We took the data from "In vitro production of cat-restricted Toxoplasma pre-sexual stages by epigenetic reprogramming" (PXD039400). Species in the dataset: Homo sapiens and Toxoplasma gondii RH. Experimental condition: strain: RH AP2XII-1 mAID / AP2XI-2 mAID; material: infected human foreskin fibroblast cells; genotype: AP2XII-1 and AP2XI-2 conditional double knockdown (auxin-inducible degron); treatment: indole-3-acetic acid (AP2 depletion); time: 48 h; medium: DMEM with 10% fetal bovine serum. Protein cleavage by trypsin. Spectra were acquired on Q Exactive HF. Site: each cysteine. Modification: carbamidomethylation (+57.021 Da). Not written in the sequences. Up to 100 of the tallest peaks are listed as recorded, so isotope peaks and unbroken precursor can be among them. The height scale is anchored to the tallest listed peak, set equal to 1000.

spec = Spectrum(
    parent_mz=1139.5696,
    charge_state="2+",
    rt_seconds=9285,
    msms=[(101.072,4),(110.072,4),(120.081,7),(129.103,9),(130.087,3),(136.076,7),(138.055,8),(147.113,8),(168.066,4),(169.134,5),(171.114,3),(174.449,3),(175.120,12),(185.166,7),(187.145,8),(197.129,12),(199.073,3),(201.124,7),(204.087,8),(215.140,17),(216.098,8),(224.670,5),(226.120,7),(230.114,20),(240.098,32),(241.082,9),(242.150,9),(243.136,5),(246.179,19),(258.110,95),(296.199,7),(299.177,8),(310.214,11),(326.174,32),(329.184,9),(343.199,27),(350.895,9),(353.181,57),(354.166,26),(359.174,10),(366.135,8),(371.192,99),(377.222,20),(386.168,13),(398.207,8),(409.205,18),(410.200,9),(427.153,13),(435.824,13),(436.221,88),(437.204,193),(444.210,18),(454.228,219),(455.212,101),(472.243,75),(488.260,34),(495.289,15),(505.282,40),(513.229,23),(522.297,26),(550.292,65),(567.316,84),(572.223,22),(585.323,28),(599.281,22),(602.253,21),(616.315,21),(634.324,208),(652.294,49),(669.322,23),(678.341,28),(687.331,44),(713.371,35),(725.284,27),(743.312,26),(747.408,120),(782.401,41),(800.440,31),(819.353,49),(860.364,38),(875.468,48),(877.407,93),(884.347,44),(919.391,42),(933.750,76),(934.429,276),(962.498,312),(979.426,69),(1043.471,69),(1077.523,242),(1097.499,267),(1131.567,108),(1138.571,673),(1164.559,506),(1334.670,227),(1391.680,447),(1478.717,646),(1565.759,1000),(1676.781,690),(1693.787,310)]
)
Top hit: QEITIQSSGGLSDSQIEQMVK
Assignment confidence: near certain, 99%
Competing matches: n/a
PTMs: none | Elemental formula: C94H160N26O37S | Precursor error: +3.9 ppm | Explained intensity: 69% | Backbone bonds with an ion: 18 of 20
Peak identities:
ion	m/z
y1	147.113
y2	246.179
y3	377.222
y4	505.282
y5	634.324
y6	747.408
y7	875.468
y8	962.498
y9	1077.523
y10	1164.559
y12	1334.670
y13	1391.680
y14	1478.717
y15	1565.759
y16	1693.787
b2	258.110
b3	371.192
b4	472.243
b5	585.323
y1-H2O	129.103
y1-NH3	130.087
y4-NH3	488.260
y5-H2O	616.315
y13-H2O^2	687.331
y16-NH3	1676.781
b2-H2O	240.098
b2-NH3	241.082
b3-H2O	353.181
b3-NH3	354.166
b4-H2O	454.228
b4-NH3	455.212
b5-H2O	567.316
b7-H2O	782.401
a1	101.072
a2	230.114
a3	343.199
int(GL)	171.114
int(IT-CO)	187.145
int(IT-H2O)	197.129
int(LS)	201.124
int(IT)	215.140
int(QS)	216.098
int(IQ)	242.150
int(EI)	243.136
int(IQS)	329.184
int(QMV)	359.174
int(DSQI)	444.210